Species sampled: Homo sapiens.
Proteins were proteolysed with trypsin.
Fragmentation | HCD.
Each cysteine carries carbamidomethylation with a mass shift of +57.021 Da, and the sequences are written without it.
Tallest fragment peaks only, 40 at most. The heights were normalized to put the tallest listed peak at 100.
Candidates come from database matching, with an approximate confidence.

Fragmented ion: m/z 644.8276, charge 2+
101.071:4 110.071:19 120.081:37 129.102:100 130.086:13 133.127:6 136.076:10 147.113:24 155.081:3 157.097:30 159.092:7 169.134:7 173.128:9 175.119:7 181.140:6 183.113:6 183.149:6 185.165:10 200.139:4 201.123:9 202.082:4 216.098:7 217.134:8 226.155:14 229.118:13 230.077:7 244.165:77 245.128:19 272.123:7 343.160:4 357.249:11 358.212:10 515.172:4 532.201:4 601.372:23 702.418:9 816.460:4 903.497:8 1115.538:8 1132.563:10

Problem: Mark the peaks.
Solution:
ion	m/z
y1	147.113
y2	244.165
y3	357.249
y5	601.372
y6	702.418
y7	816.460
y8	903.497
y10	1132.563
b1	157.097
b2	272.123
y1-NH3	130.086
y2-H2O	226.155
y10-NH3	1115.538
a1	129.102
NS internal	202.082
NT internal	216.098
PF-CO internal	217.134
DN internal	230.077
PF internal	245.128
PFL internal	358.212
immonium F	120.081

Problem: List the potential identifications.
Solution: (carb)-IDNSNTPFLPK, probability 99%

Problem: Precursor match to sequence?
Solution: The calculated m/z is 644.8302, so the error is -4.1 ppm.

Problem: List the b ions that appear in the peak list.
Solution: b1 and b2.